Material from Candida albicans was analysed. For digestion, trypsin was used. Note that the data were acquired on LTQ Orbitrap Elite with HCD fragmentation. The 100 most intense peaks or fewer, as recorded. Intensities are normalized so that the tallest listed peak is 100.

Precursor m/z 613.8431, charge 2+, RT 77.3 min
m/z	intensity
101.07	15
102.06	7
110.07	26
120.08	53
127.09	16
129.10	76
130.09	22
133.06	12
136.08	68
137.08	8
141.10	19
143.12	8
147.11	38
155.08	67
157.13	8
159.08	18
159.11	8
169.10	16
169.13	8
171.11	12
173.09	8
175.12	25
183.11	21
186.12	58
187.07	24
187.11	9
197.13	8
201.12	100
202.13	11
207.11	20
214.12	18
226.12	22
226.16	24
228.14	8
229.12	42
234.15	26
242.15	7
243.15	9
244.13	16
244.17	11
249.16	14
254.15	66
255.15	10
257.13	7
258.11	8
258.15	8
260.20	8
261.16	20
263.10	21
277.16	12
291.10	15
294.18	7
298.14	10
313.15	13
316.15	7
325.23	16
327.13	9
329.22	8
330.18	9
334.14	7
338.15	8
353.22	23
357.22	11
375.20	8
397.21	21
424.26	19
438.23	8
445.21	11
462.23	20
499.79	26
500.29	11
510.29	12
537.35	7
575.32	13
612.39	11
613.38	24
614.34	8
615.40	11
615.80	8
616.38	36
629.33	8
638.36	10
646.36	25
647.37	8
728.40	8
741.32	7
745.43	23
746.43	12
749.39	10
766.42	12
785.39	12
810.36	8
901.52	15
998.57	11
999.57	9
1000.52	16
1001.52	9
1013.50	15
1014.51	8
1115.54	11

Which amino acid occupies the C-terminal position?
Asparagine (N).

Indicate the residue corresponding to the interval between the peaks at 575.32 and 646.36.
The gap is 71.04, which matches alanine (A), residue mass 71.04.

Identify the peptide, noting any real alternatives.
1. DLPGVVALSNKN, 0.99

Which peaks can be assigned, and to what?
y1+ at 133.06 | a2+ at 201.12 | a2+ M+1 at 202.13 | b2+ at 229.12 | y2-H2O+ at 243.15 | y2-NH3+ at 244.13 | int PGV at 254.15 | int PGV M+1 at 255.15 | y2+ at 261.16 | int SNK at 330.18 | int PGVV at 353.22 | y3+ at 375.20 | int PGVVA at 424.26 | y4-NH3+ at 445.21 | y4+ at 462.23 | y10++ at 499.79 | y10++ M+1 at 500.29 | int PGVVAL at 537.35 | y5+ at 575.32 | y6-NH3+ at 629.33 | y6+ at 646.36 | y7-NH3+ at 728.40 | y7+ at 745.43 | y7+ M+1 at 746.43 | y9+ at 901.52 | y10+ at 998.57 | y10+ M+1 at 999.57
Probable second peptide in the scan: LDSFQQLYSK (2+, m/z 614.82): y1+ at 147.11 | y2+ at 234.15 | b3+ at 316.15 | y3+ at 397.21 | y4+ at 510.29 | y5+ at 638.36 | y6+ at 766.42 | y8+ at 1000.52 | y9+ at 1115.54